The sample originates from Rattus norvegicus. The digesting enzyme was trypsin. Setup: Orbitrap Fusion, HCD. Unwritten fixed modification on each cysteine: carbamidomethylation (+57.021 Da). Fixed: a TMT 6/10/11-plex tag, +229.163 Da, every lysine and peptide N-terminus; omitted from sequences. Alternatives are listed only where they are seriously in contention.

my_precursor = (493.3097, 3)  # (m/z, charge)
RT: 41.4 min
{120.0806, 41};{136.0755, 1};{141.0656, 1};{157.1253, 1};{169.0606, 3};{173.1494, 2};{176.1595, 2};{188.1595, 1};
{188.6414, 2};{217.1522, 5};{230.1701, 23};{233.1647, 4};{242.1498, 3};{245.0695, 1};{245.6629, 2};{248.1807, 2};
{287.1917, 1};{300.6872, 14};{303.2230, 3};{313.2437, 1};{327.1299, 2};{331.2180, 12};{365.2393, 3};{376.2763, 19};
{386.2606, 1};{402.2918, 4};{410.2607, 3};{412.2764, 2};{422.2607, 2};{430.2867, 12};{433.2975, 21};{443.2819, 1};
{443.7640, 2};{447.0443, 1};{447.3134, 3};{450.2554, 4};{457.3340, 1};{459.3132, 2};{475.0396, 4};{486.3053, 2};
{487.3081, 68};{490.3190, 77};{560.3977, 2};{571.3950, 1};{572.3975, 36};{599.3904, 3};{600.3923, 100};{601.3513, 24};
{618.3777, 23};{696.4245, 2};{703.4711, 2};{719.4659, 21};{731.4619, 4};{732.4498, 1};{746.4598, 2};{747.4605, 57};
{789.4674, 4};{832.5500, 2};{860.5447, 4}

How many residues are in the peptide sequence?
Its length is 10 residues.

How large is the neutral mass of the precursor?
1476.907 Da; that is (m/z − 1.00728) times 3.

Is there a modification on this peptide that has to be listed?
Negative.

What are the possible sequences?
- TVGLFLQGGK | 0.99

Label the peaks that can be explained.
{"y1": 376.28, "y1^2+": 188.64, "y2": 433.30, "y2^2+": 217.15, "y3": 490.32, "y3^2+": 245.66, "y4": 618.38, "y5": 731.46, "b1": 331.22, "b2": 430.29, "b3": 487.31, "b4": 600.39, "b5": 747.46, "b6": 860.54, "y4-NH3": 601.35, "b2-H2O": 412.28, "a1": 303.22, "a2": 402.29, "a3": 459.31, "a4": 572.40, "a5": 719.47, "a6": 832.55, "LQ internal": 242.15, "Imm-F": 120.08, "whole tag": 230.17}

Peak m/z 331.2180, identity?
The peak at m/z 331.2180 is assigned to b1, which represents the first residue (T), charge 1+.

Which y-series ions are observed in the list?
y1, y2, y3, y4 and y5.

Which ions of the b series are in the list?
b1, b2, b3, b4, b5 and b6.

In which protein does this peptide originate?
Glycerol-3-phosphate dehydrogenase, mitochondrial (Gpd2, P35571), residues 464 to 473.